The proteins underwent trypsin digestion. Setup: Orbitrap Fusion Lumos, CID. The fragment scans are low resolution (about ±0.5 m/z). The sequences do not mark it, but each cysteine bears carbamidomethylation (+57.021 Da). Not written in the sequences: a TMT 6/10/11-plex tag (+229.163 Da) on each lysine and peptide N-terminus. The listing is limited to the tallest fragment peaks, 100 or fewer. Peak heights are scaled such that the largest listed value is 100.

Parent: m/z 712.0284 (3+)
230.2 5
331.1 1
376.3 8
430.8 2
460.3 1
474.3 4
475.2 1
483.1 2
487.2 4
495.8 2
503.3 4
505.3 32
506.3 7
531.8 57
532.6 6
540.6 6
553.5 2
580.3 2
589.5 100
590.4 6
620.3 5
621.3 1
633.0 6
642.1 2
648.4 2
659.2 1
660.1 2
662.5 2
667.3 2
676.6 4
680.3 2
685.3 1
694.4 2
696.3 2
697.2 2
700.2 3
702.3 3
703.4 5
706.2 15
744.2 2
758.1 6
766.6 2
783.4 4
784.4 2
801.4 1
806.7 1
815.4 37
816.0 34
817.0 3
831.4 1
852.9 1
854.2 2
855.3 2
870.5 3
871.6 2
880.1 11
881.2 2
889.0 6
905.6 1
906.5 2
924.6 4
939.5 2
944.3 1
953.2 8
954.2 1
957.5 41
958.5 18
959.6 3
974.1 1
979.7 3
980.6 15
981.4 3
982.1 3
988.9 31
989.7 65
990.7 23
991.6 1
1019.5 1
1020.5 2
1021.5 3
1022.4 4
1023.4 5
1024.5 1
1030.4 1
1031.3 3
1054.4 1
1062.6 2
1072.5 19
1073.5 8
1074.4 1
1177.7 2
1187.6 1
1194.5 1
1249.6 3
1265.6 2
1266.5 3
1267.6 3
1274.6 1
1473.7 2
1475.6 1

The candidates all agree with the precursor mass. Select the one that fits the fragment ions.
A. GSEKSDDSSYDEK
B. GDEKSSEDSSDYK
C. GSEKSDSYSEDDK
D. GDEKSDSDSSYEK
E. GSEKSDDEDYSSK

Choice A (GSEKSDDSSYDEK).

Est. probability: 99%
Labelled peaks:
ion	m/z
y(1)	376.3
y(2)	505.3
y(3)	620.3
y(4)	783.4
y(5)	870.5
y(6)	957.5
y(7)	1072.5
y(12)++	924.6
b(3)	503.3
b(4)++	430.8
b(5)++	474.3
b(6)++	531.8
b(7)++	589.5
b(8)++	633.0
b(9)++	676.6
b(10)++	758.1
b(11)++	815.4
b(12)++	880.1
y(2)-H2O	487.2
precursor-H2O+++	706.2
y(2) isotope	506.3
y(3) isotope	621.3
y(4) isotope	784.4
y(5) isotope	871.6
y(6) isotope	958.5
y(7) isotope	1073.5